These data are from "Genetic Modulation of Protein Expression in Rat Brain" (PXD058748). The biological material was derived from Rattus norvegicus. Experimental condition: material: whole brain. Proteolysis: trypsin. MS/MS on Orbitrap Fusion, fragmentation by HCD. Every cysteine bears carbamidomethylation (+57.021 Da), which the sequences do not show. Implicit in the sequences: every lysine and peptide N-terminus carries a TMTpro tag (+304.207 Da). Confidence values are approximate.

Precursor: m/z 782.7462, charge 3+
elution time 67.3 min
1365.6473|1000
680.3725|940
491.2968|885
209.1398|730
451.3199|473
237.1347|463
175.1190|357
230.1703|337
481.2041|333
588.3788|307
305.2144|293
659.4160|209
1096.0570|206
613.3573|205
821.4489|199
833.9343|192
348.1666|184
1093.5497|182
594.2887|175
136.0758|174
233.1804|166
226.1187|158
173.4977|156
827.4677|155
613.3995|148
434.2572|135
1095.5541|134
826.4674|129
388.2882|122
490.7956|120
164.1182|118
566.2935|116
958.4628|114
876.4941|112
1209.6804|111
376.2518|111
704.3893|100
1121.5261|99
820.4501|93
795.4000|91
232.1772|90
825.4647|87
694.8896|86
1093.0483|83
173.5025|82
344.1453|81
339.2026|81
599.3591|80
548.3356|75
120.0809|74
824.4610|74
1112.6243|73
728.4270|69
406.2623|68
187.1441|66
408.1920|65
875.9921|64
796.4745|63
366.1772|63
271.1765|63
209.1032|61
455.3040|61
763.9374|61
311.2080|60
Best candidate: EKDPFYYDYQTLR (0.99)
Calculated monoisotopic mass: 2345.2189 Da; Precursor mass error: -0.9 ppm; Protein: FXYD domain-containing ion transport regulator 6 (Fxyd6, Q91XV6); Taxon: Rattus norvegicus
Fragment matches:
1365.6473|1000 [y10]
680.3725|940 [y5]
491.2968|885 [b3²⁺]
209.1398|730 [?]
451.3199|473 [?]
237.1347|463 [?]
175.1190|357 [y1]
230.1703|337 [?]
481.2041|333 [?]
588.3788|307 [?]
305.2144|293 [whole tag]
659.4160|209 [?]
1096.0570|206 [?]
613.3573|205 [b5²⁺]
821.4489|199 [?]
833.9343|192 [b8²⁺]
348.1666|184 [?]
1093.5497|182 [?]
594.2887|175 [?]
136.0758|174 [Imm-Y]
233.1804|166 [?]
226.1187|158 [?]
173.4977|156 [?]
827.4677|155 [?]
613.3995|148 [?]
434.2572|135 [b1]
1095.5541|134 [?]
826.4674|129 [?]
388.2882|122 [?]
490.7956|120 [?]
164.1182|118 [?]
566.2935|116 [?]
958.4628|114 [y7]
876.4941|112 [?]
1209.6804|111 [?]
376.2518|111 [?]
704.3893|100 [?]
1121.5261|99 [y8]
820.4501|93 [?]
795.4000|91 [y6]
232.1772|90 [?]
825.4647|87 [?]
694.8896|86 [b6²⁺]
1093.0483|83 [?]
173.5025|82 [?]
344.1453|81 [?]
339.2026|81 [?]
599.3591|80 [?]
548.3356|75 [?]
120.0809|74 [Imm-F]
824.4610|74 [?]
1112.6243|73 [?]
728.4270|69 [?]
406.2623|68 [a1]
187.1441|66 [?]
408.1920|65 [int PFY]
875.9921|64 [?]
796.4745|63 [?]
366.1772|63 [?]
271.1765|63 [y2-NH3]
209.1032|61 [?]
455.3040|61 [?]
763.9374|61 [?]
311.2080|60 [?]